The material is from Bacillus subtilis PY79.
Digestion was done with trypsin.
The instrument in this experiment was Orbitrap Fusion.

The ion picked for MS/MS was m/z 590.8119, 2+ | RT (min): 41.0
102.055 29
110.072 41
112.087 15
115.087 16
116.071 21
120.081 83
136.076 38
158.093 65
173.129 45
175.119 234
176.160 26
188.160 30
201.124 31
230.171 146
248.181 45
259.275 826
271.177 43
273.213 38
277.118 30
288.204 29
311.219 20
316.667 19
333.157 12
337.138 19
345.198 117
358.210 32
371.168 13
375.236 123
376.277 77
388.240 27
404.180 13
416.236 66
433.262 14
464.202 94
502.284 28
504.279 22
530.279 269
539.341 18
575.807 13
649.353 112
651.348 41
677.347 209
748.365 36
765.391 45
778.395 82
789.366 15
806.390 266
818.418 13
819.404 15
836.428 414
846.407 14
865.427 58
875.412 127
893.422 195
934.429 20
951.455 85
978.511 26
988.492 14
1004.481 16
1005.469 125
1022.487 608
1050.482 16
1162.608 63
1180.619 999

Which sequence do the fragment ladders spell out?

At charge 2+, a precursor m/z of 590.8119 gives a neutral mass of 1179.609 Da.

y ions, from the C-terminus, starting at water plus a proton (19.018):
y1 175.119: +156.101 = R
y2 288.204: +113.085 = L/I
y3 375.236: +87.032 = S
y4 504.279: +129.043 = E
y5 651.348: +147.069 = F
y6 765.391: +114.043 = N
y7 836.428: +71.037 = A
Mass difference, last y ion to MH+: 344.19 = D with the terminal +229.16

b-ion series, N-terminus onward, starting at 1.007 (a proton):
b1 345.198: +344.191 = D with the terminal +229.16
b2 416.236: +71.038 = A
b3 530.279: +114.043 = N
b4 677.347: +147.068 = F
b5 806.390: +129.043 = E
b6 893.422: +87.032 = S
Gap between the last b ion and the whole peptide (MH+, less water): 269.18 = maybe L/I + R; order not shown

The matched sequence, (+229.16)-DANFESLR, has a theoretical mass of 1179.609 Da. The steps do not tell L from I, so the letters chosen there are not shown by the ladders.

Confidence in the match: 0.99
Fragment ions: 175.12: y1+, 288.20: y2+, 375.24: y3+, 504.28: y4+, 651.35: y5+, 765.39: y6+, 836.43: y7+, 345.20: b1+, 416.24: b2+, 530.28: b3+, 677.35: b4+, 806.39: b5+, 893.42: b6+, 158.09: y1-NH3+, 271.18: y2-NH3+, 358.21: y3-NH3+, 748.37: y6-NH3+, 818.42: y7-H2O+, 819.40: y7-NH3+, 789.37: b5-NH3+, 875.41: b6-H2O+, 988.49: b7-H2O+, 388.24: a2+, 502.28: a3+, 649.35: a4+, 778.40: a5+, 865.43: a6+, 1180.62: p+, 333.16: int ANF, 102.06: imm. E, 112.09: imm. R-NH3, 120.08: imm. F, 230.17: whole tag